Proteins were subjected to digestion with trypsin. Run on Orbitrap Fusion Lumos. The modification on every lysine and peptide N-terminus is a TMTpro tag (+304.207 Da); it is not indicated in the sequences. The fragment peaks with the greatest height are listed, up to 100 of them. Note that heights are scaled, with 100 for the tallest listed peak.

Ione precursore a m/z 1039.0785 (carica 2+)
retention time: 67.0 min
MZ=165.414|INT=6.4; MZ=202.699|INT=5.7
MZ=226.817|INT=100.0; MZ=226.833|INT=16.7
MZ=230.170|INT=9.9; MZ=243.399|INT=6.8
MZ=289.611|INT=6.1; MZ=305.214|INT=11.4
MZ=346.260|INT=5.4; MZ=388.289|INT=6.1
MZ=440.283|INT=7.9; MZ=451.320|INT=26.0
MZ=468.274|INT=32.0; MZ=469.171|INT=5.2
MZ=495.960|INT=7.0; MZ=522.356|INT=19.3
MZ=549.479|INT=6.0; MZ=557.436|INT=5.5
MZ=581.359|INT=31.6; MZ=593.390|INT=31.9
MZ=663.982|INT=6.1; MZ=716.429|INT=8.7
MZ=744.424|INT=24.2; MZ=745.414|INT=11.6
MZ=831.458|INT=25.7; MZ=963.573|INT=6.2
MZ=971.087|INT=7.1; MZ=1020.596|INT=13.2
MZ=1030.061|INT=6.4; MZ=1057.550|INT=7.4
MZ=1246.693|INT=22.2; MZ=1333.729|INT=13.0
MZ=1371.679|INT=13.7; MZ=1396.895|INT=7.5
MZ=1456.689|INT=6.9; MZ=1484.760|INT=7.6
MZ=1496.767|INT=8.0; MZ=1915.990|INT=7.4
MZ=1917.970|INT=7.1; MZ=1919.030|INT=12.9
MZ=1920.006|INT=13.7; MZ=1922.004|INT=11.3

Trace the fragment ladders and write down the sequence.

The precursor's neutral mass is 2076.142 Da, given m/z 1039.0785 and charge 2+.

Reading the y ions from the C-terminus, with water plus a proton (19.018) as the start:
y1 451.320: +432.302 = K(+304.21)
y2 522.356: +71.036 = A
y3 593.390: +71.034 = A
y ion 963.573: +370.183 = a gap, left open
y ion 1020.596: +57.023 = G
y ion 1246.693: +226.097 = a gap, perhaps E + P
y ion 1333.729: +87.036 = S
Difference between MH+ and the last y ion: 743.42 = a gap, left open

b-ion series, N-terminus onward, starting at 1.007 (a proton):
b1 468.274: +467.267 = Y with the terminal +304.21
b2 581.359: +113.085 = L/I
b3 744.424: +163.065 = Y
b4 831.458: +87.034 = S
b6 1057.550: +226.092 = a gap, perhaps E + P
b ion 1371.679: +314.129 = a gap, perhaps Q + W
b ion 1484.760: +113.081 = L/I
From the final b ion to the full peptide (MH+, water subtracted): 574.38 = a gap, left open

Across the two ladders, b 1371.679 to the complement of y 963.573: 257.09 = a gap, perhaps E + Q

What the steps support is YLYS[gap 226.092]G[gap 257.09]LAAK; they leave the rest open. Any L could be I.

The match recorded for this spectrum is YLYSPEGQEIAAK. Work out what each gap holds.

PE accounts for the 226.092 gap (calc. 226.095).
QE accounts for the 257.09 gap (calc. 257.101).
The peptide's calculated mass is 2076.139 Da.

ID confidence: confident
Fragment annotation:
b1 468.274
y3 593.390
b2 581.359
y1 451.320
b4 831.458
b3 744.424
y9 1246.693
y2 522.356
b9 1371.679
y7 1020.596
y10 1333.729
intact tag 305.214
a3 716.429
y11 1496.767
a1 440.283
b10 1484.760
b6 1057.550
precursor-18^2 1030.061
y6 963.573